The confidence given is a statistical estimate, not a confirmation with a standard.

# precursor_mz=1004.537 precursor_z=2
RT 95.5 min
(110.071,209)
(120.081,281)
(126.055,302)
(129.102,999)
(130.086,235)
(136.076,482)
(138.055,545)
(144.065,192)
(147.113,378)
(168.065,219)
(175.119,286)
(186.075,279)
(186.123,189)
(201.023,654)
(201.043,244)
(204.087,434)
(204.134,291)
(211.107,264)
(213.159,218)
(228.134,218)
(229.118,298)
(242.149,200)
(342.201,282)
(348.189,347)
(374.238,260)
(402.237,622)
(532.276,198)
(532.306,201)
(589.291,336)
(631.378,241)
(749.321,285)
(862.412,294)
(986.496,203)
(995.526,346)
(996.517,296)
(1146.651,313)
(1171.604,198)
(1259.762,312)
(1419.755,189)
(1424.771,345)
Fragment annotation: 147.113: y1 +K, 204.134: y2 +G, 348.189: y4 +GS, 532.276: y6 +PS, 589.291: y7 +G, 749.321: y8 +C(cam), 862.412: y9 +L, 1171.604: y12 +PLV, 1424.771: y14 +PR, 229.118: b2 +(ac)-SV, 342.201: b3 +L, 1146.651: b10, 1259.762: b11 +L, 1419.755: b12 +C(cam), 129.102: y1-H2O, 130.086: y1-NH3, 186.123: y2-H2O, 211.107: b2-H2O, 995.526: p-H2O^2
Proposed peptide: (ac)-SVLQNPRPLVLC(cam)GPSGSGK (high, 99%)
PTMs: acetylation on the N-terminus and carbamidomethylation on C12
Chemical formula: C86H146N26O27S
Bond coverage: 11 of 18
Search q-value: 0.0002
Source protein: guanylate kinase (GEV33_003522, A0A8J6HPQ5)
Residues: 2-20
Protein's organism: Tenebrio molitor
Observed mass: 2007.059 Da
Residues whose order the peaks leave open: S1-V2, Q4-N5, P6-R7, P8-V10, P14-S15, G16-S17

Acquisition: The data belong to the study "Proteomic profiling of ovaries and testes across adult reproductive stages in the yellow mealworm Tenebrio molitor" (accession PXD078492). Sample: Tenebrio molitor. Sample details: material: ovary; time: 1 days post-eclosion. The peptides come from proteins digested with trypsin. The mass spectrometer used was Q Exactive HF, with HCD as the fragmentation method.